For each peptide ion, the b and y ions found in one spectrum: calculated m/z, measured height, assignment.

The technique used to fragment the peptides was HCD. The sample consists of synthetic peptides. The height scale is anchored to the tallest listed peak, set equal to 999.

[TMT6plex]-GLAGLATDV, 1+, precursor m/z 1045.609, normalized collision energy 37
mass = 233.11 ab = 30 annotation = y2
mass = 287.19 ab = 470 annotation = b1
mass = 334.16 ab = 10 annotation = y3
mass = 400.28 ab = 659 annotation = b2
mass = 471.31 ab = 529 annotation = b3
mass = 528.33 ab = 999 annotation = b4
mass = 641.42 ab = 500 annotation = b5
mass = 712.46 ab = 230 annotation = b6
mass = 813.50 ab = 50 annotation = b7
mass = 928.53 ab = 130 annotation = b8

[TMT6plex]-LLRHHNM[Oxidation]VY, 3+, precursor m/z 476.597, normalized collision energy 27
mass = 182.08 ab = 218 annotation = y1
mass = 281.15 ab = 51 annotation = y2
mass = 306.72 ab = 26 annotation = b3++
mass = 375.25 ab = 64 annotation = b4++
mass = 443.78 ab = 269 annotation = b5++
mass = 500.80 ab = 538 annotation = b6++
mass = 574.32 ab = 999 annotation = b7++
mass = 612.44 ab = 26 annotation = b3
mass = 623.86 ab = 346 annotation = b8++
mass = 679.29 ab = 26 annotation = y5

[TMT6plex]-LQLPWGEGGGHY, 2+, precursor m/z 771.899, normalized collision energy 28
mass = 319.14 ab = 360 annotation = y2
mass = 343.25 ab = 110 annotation = b1
mass = 376.16 ab = 100 annotation = y3
mass = 433.18 ab = 60 annotation = y4
mass = 471.31 ab = 210 annotation = b2
mass = 490.20 ab = 300 annotation = y5
mass = 584.40 ab = 500 annotation = b3
mass = 619.25 ab = 50 annotation = y6
mass = 676.27 ab = 170 annotation = y7
mass = 681.36 ab = 999 annotation = b11++
mass = 867.53 ab = 160 annotation = b5
mass = 924.55 ab = 80 annotation = b6
mass = 959.40 ab = 320 annotation = y9
mass = 1053.59 ab = 220 annotation = b7
mass = 1072.48 ab = 60 annotation = y10
mass = 1110.61 ab = 70 annotation = b8
mass = 1167.64 ab = 100 annotation = b9
mass = 1200.54 ab = 30 annotation = y11
mass = 1224.66 ab = 400 annotation = b10

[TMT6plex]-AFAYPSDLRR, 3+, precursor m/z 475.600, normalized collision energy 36
mass = 166.11 ab = 10 annotation = y2++
mass = 175.12 ab = 420 annotation = y1
mass = 222.66 ab = 979 annotation = y3++
mass = 280.17 ab = 40 annotation = y4++
mass = 301.21 ab = 180 annotation = b1
mass = 323.69 ab = 10 annotation = y5++
mass = 331.22 ab = 20 annotation = y2
mass = 372.21 ab = 280 annotation = y6++
mass = 444.30 ab = 90 annotation = y3
mass = 448.28 ab = 500 annotation = b2
mass = 453.74 ab = 60 annotation = y7++
mass = 489.26 ab = 30 annotation = y8++
mass = 519.31 ab = 999 annotation = b3
mass = 559.33 ab = 30 annotation = y4
mass = 562.80 ab = 70 annotation = y9++
mass = 625.84 ab = 50 annotation = b9++
mass = 646.36 ab = 60 annotation = y5
mass = 682.38 ab = 350 annotation = b4
mass = 743.42 ab = 130 annotation = y6
mass = 866.46 ab = 10 annotation = b6
mass = 906.48 ab = 10 annotation = y7
mass = 977.52 ab = 10 annotation = y8
mass = 981.49 ab = 130 annotation = b7

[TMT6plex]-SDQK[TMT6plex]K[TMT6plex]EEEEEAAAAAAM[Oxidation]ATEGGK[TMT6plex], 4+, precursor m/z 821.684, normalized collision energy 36
mass = 317.20 ab = 10 annotation = b1
mass = 376.28 ab = 100 annotation = y1
mass = 432.23 ab = 50 annotation = b2
mass = 433.30 ab = 140 annotation = y2
mass = 490.32 ab = 699 annotation = y3
mass = 597.66 ab = 10 annotation = b9+++
mass = 619.36 ab = 360 annotation = y4
mass = 640.68 ab = 60 annotation = b10+++
mass = 664.36 ab = 200 annotation = b11+++
mass = 688.04 ab = 589 annotation = b12+++
mass = 711.71 ab = 889 annotation = b13+++
mass = 720.41 ab = 350 annotation = y5
mass = 735.39 ab = 999 annotation = b14+++
mass = 759.07 ab = 759 annotation = b15+++
mass = 766.95 ab = 20 annotation = b7++
mass = 782.75 ab = 260 annotation = b16+++
mass = 791.45 ab = 240 annotation = y6
mass = 831.47 ab = 60 annotation = b8++
mass = 831.76 ab = 40 annotation = b17+++
mass = 895.99 ab = 40 annotation = b9++
mass = 938.48 ab = 60 annotation = y7
mass = 960.51 ab = 130 annotation = b10++
mass = 996.03 ab = 170 annotation = b11++
mass = 1009.52 ab = 50 annotation = y8
mass = 1031.55 ab = 310 annotation = b12++
mass = 1067.07 ab = 400 annotation = b13++
mass = 1102.59 ab = 350 annotation = b14++
mass = 1138.10 ab = 310 annotation = b15++
mass = 1173.62 ab = 220 annotation = b16++

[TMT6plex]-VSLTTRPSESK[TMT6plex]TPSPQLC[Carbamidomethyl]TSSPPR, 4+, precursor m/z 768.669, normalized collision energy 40
mass = 175.12 ab = 590 annotation = y1
mass = 272.17 ab = 289 annotation = y2
mass = 329.24 ab = 518 annotation = b1
mass = 369.22 ab = 674 annotation = y3
mass = 402.69 ab = 48 annotation = y7++
mass = 416.27 ab = 313 annotation = b2
mass = 444.28 ab = 481 annotation = b6++
mass = 456.26 ab = 313 annotation = y4
mass = 529.35 ab = 349 annotation = b3
mass = 536.32 ab = 60 annotation = b8++
mass = 543.29 ab = 433 annotation = y5
mass = 548.99 ab = 84 annotation = b11+++
mass = 571.78 ab = 132 annotation = y10++
mass = 582.68 ab = 277 annotation = b12+++
mass = 600.84 ab = 193 annotation = b9++
mass = 615.03 ab = 96 annotation = b13+++
mass = 630.40 ab = 505 annotation = b4
mass = 644.04 ab = 650 annotation = b14+++
mass = 644.36 ab = 939 annotation = b10++
mass = 676.39 ab = 144 annotation = b15+++
mass = 719.08 ab = 915 annotation = b16+++
mass = 731.45 ab = 229 annotation = b5
mass = 756.77 ab = 217 annotation = b17+++
mass = 804.37 ab = 999 annotation = y7
mass = 810.11 ab = 120 annotation = b18+++
mass = 822.99 ab = 96 annotation = b11++
mass = 843.80 ab = 120 annotation = b19+++
mass = 873.51 ab = 265 annotation = b12++
mass = 917.45 ab = 734 annotation = y8
mass = 936.50 ab = 217 annotation = y15++
mass = 965.55 ab = 169 annotation = b14++
mass = 966.52 ab = 241 annotation = b23+++
mass = 1044.53 ab = 156 annotation = y17++
mass = 1045.51 ab = 301 annotation = y9
mass = 1078.11 ab = 193 annotation = b16++
mass = 1093.06 ab = 409 annotation = y18++
mass = 1142.56 ab = 987 annotation = y10
mass = 1229.59 ab = 229 annotation = y11
mass = 1326.65 ab = 626 annotation = y12
mass = 1372.22 ab = 84 annotation = y23++
mass = 1427.69 ab = 84 annotation = y13

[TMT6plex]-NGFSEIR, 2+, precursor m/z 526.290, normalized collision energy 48
mass = 175.12 ab = 999 annotation = y1
mass = 288.20 ab = 739 annotation = y2
mass = 344.21 ab = 200 annotation = b1
mass = 401.23 ab = 410 annotation = b2
mass = 417.25 ab = 30 annotation = y3
mass = 504.28 ab = 60 annotation = y4
mass = 548.30 ab = 400 annotation = b3
mass = 635.34 ab = 320 annotation = b4
mass = 651.35 ab = 20 annotation = y5
mass = 708.37 ab = 80 annotation = y6
mass = 764.38 ab = 190 annotation = b5

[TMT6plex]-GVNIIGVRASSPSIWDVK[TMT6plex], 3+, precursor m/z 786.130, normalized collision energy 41
mass = 287.19 ab = 270 annotation = b1
mass = 376.28 ab = 659 annotation = y1
mass = 386.26 ab = 250 annotation = b2
mass = 475.34 ab = 999 annotation = y2
mass = 500.30 ab = 529 annotation = b3
mass = 519.83 ab = 130 annotation = b8++
mass = 590.37 ab = 270 annotation = y3
mass = 598.87 ab = 20 annotation = b10++
mass = 613.39 ab = 500 annotation = b4
mass = 642.39 ab = 40 annotation = b11++
mass = 726.47 ab = 320 annotation = b5
mass = 734.43 ab = 180 annotation = b13++
mass = 776.45 ab = 280 annotation = y4
mass = 783.49 ab = 290 annotation = b6
mass = 790.97 ab = 70 annotation = b14++
mass = 872.50 ab = 30 annotation = y14++
mass = 882.56 ab = 110 annotation = b7
mass = 884.01 ab = 50 annotation = b15++
mass = 889.53 ab = 40 annotation = y5
mass = 941.52 ab = 400 annotation = b16++
mass = 976.57 ab = 40 annotation = y6
mass = 986.06 ab = 20 annotation = y16++
mass = 1073.62 ab = 80 annotation = y7
mass = 1247.68 ab = 30 annotation = y9
mass = 1283.76 ab = 20 annotation = b11
mass = 1318.72 ab = 20 annotation = y10

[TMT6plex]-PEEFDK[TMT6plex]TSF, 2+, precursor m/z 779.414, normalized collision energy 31
mass = 166.09 ab = 36 annotation = y1
mass = 456.27 ab = 232 annotation = b2
mass = 585.31 ab = 214 annotation = b3
mass = 602.83 ab = 214 annotation = b6++
mass = 653.36 ab = 339 annotation = b7++
mass = 696.87 ab = 553 annotation = b8++
mass = 711.42 ab = 910 annotation = y4
mass = 732.38 ab = 303 annotation = b4
mass = 826.45 ab = 375 annotation = y5
mass = 847.40 ab = 999 annotation = b5
mass = 973.52 ab = 232 annotation = y6
mass = 1102.56 ab = 232 annotation = y7
mass = 1231.60 ab = 107 annotation = y8

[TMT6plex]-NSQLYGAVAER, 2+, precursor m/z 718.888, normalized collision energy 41
mass = 175.12 ab = 999 annotation = y1
mass = 304.16 ab = 80 annotation = y2
mass = 344.21 ab = 380 annotation = b1
mass = 375.20 ab = 120 annotation = y3
mass = 431.25 ab = 260 annotation = b2
mass = 474.27 ab = 70 annotation = y4
mass = 545.30 ab = 70 annotation = y5
mass = 559.30 ab = 759 annotation = b3
mass = 602.33 ab = 200 annotation = y6
mass = 672.39 ab = 609 annotation = b4
mass = 765.39 ab = 210 annotation = y7
mass = 835.45 ab = 180 annotation = b5
mass = 878.47 ab = 140 annotation = y8
mass = 892.47 ab = 430 annotation = b6
mass = 963.51 ab = 350 annotation = b7
mass = 1006.53 ab = 70 annotation = y9
mass = 1062.58 ab = 70 annotation = b8
mass = 1093.56 ab = 160 annotation = y10
mass = 1133.62 ab = 30 annotation = b9